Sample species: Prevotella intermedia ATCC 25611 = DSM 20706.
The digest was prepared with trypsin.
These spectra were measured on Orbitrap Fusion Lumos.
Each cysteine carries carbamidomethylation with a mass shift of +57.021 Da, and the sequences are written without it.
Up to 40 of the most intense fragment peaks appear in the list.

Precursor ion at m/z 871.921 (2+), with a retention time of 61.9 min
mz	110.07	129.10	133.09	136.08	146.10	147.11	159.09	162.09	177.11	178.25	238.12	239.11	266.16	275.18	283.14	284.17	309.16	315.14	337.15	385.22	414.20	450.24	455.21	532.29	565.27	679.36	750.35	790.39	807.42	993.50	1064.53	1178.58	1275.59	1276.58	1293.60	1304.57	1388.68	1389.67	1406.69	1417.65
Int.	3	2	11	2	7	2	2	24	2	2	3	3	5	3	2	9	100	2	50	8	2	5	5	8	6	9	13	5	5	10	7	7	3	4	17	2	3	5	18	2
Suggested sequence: (+26)-FYIDNAWQFFTHK, 85%
Theoretical neutral mass: 1741.8253 Da | Matched intensity: 85% | Cleavages seen: 11 of 12 | Stretches of unproven order: F1-Y2
Fragment annotation: imm H at 110.07, y(1)-18 at 129.10, imm Y at 136.08, a(1) at 146.10, y(1) at 147.11, imm W at 159.09, internal TH at 239.11, y(2)-18 at 266.16, y(2) at 284.17, a(2) at 309.16, internal WQ at 315.14, b(2) at 337.15, y(3) at 385.22, internal IDNA at 414.20, b(3) at 450.24, y(4) at 532.29, b(4) at 565.27, y(5) at 679.36, b(6) at 750.35, y(6)-17 at 790.39, y(6) at 807.42, y(7) at 993.50, y(8) at 1064.53, y(9) at 1178.58, y(10)-18 at 1275.59, y(10)-17 at 1276.58, y(10) at 1293.60, y(11)-18 at 1388.68, y(11)-17 at 1389.67, y(11) at 1406.69